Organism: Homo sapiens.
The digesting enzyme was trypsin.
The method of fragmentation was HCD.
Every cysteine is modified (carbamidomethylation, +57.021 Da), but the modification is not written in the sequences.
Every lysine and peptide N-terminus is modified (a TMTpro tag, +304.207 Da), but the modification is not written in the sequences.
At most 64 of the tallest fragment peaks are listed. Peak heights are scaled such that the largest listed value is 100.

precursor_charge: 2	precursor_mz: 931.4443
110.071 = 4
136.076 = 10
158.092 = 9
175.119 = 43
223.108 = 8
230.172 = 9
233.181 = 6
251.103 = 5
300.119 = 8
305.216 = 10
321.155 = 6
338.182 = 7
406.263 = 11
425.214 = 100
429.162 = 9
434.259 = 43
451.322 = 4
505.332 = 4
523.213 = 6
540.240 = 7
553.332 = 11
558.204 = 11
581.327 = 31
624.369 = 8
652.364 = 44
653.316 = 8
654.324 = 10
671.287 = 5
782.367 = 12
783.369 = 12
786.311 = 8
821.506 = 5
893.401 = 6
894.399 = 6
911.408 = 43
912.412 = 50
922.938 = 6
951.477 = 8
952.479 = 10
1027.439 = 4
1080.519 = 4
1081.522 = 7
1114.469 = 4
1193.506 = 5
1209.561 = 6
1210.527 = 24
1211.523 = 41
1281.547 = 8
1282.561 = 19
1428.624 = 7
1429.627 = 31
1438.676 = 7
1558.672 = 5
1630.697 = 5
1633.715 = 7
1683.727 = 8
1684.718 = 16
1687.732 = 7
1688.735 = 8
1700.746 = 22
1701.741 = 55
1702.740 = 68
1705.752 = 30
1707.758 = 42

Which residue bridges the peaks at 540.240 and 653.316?
With a residue mass of 113.084, leucine or isoleucine (L/I) matches the gap of 113.076.

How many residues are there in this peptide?
13 residues.

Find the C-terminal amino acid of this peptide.
R (arginine).

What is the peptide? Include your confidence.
{"EFAPSDEELDSYR": 0.99}

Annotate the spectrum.
imm(Y) 136.076; y1-NH3 158.092; y1 175.119; int. SY-CO 223.108; int. SY 251.103; int. PSD 300.119; tag ion 305.216; y2-NH3 321.155; y2 338.182; a1 406.263; y3 425.214; int. PSDE 429.162; b1 434.259; y4-NH3 523.213; y4 540.240; a2 553.332; int. PSDEE 558.204; b2 581.327; a3 624.369; b3 652.364; y5 653.316; int. PSDEEL 671.287; y6 782.367; y7-H2O 893.401; y7-H2O+i 894.399; y7 911.408; precursor-NH3^2 922.938; b6 951.477; b7 1080.519; y10-NH3 1193.506; b8 1209.561; y10 1210.527; y11 1281.547; y12 1428.624

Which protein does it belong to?
Sperm-associated antigen 7 (SPAG7, O75391), residues 110 to 122.